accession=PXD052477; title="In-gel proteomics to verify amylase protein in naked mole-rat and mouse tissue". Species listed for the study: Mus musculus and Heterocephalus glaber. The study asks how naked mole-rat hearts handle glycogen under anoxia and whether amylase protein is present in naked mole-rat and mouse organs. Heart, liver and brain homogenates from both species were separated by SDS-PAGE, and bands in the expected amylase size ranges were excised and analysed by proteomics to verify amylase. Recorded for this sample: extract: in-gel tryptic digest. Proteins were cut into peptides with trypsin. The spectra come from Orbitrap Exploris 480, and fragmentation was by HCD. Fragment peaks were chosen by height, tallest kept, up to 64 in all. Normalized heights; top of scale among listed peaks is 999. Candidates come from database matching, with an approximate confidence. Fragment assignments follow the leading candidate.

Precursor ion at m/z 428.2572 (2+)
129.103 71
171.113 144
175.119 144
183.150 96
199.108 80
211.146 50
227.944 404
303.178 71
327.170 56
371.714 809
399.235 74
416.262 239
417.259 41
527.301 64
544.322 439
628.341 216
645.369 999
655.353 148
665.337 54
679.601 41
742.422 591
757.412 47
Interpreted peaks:
* 175.119 = y1 +R
* 303.178 = y2 +Q
* 416.262 = y3 +L
* 544.322 = y4 +Q
* 645.369 = y5 +T
* 742.422 = y6 +P
* 371.714 = y6++
* 211.146 = b2 +LP
* 399.235 = y3-NH3
* 628.341 = y5-NH3
* 183.150 = a2
* 171.113 = internal PT-CO
* 199.108 = internal PT
Top candidate: LPTQLQR
Estimated confidence: confident
Other possibilities: none in contention
Modified residues: none; Chemical formula: C37H66N12O11; Monoisotopic mass: 854.4974 Da; Precursor mass error: +2.9 ppm; Bonds covered: 6 of 6; Neutral mass: 854.500 Da